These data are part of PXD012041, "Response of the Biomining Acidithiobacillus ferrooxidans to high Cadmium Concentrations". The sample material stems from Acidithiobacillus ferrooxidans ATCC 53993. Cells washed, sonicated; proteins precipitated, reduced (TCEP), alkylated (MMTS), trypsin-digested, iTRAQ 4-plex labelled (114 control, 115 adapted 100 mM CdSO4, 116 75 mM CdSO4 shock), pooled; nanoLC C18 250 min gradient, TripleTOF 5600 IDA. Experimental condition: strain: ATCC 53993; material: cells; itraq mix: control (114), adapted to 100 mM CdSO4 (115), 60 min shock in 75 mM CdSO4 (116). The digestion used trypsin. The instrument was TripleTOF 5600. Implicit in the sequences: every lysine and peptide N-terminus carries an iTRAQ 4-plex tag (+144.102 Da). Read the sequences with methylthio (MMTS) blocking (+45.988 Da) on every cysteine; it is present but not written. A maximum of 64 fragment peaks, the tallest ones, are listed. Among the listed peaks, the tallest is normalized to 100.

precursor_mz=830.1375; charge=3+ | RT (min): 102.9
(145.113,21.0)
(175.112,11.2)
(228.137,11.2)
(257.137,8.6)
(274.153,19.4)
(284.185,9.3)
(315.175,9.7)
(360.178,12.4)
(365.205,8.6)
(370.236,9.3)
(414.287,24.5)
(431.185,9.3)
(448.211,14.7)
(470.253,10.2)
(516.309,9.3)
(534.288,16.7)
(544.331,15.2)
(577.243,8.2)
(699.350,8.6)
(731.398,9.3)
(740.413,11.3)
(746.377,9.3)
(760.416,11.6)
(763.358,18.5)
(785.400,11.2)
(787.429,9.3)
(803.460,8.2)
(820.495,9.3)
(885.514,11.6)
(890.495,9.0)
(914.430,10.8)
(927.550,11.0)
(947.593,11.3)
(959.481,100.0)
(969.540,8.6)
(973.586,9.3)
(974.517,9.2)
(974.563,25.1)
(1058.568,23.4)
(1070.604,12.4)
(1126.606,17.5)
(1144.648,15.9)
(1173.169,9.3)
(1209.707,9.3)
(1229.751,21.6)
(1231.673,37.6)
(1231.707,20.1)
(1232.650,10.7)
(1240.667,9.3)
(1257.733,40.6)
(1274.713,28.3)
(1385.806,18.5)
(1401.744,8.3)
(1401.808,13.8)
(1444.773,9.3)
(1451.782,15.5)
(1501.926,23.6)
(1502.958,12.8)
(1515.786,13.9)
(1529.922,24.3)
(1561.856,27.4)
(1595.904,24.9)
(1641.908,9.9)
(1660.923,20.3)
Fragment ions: y4 = 448.211; y7 = 763.358; y9 = 959.481; y10 = 1231.673; y12 = 1401.808; b2 = 414.287; b8 = 974.563; b9^2 = 544.331; b10 = 1144.648; b11 = 1257.733; b12 = 1529.922; y4-NH3 = 431.185; b7-H2O = 885.514; b9-NH3 = 1070.604; b16-H2O^2 = 947.593; a11 = 1229.751
ID: IRFPASSAIGIKPVSVEGSER
Estimated probability: 90%
PTMs: only the fixed ones
Calculated monoisotopic mass: 2487.4053 Da
Intensity explained: 39%
Backbone bonds with an ion: 8 of 20
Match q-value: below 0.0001
Protein match: Isocitrate dehydrogenase [NADP] (DN052_06110, A0A2W1KUY0)
Location: 187-207
Organism: Acidithiobacillus ferrooxidans
Neutral mass: 2487.391 Da
Residues whose order the peaks leave open: I1-R2, F3-A8, P13-V14, S15-E17, G18-R21